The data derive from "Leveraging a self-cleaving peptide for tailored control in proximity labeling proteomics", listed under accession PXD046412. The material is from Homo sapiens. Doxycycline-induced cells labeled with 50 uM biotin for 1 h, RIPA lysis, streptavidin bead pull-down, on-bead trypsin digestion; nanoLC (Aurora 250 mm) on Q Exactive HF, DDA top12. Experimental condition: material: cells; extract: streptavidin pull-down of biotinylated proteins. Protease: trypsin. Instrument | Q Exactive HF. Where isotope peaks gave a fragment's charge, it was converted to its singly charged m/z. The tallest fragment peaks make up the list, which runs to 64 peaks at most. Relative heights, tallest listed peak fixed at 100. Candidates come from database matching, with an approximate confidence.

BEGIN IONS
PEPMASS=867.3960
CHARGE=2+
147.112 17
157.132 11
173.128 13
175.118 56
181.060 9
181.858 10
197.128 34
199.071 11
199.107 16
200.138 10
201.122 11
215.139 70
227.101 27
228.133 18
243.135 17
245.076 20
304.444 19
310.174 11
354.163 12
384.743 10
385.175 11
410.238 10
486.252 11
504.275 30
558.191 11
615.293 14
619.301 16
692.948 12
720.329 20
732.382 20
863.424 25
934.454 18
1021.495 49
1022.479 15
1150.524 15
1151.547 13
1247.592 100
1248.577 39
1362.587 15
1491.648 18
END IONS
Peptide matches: {"ELEDPESAMLDTLDR": "secure, 99%"}
Modifications: none; Molecular formula: C71H116N18O30S; Precursor mass error: -2.9 ppm; Bond coverage: 11 of 14
Annotation:
175.118	y1+
504.275	y4+
619.301	y5+
732.382	y6+
863.424	y7+
934.454	y8+
1021.495	y9+
1150.524	y10+
1247.592	y11+
1362.587	y12+
1491.648	y13+
243.135	b2+
615.293	y11-H2O++
354.163	b3-H2O+
215.139	a2+
199.107	internal PE-CO
227.101	internal PE
245.076	internal ED